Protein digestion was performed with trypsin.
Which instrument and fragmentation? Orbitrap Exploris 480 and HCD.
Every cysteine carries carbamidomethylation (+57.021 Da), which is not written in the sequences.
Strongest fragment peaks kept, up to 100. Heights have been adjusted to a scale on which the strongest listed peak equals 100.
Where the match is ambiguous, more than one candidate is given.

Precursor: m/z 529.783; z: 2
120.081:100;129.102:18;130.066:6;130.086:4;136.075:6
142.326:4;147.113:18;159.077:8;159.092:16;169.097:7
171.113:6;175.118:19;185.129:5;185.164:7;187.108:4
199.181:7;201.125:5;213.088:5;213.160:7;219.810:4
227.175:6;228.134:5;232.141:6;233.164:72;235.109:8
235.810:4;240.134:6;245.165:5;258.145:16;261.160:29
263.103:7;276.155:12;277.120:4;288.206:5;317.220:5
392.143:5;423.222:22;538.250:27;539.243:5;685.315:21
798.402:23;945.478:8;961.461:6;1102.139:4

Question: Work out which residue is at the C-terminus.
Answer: Lysine [K].

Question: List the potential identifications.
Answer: {"LFLFN(deam)FEK": "firm, 99%"}

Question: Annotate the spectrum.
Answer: 120.081: F immonium, 233.164: a2, 261.160: b2, 538.250: y4, 798.402: y6, 423.222: y3, 685.315: y5, 147.113: y1, 129.102: y1-H2O, 258.145: y2-H2O, 276.155: y2, 945.478: y7, 235.109: internal-FN(deam)-CO, 263.103: internal-FN(deam), 392.143: internal-N(deam)FE, 130.086: y1-NH3, 277.120: internal-FE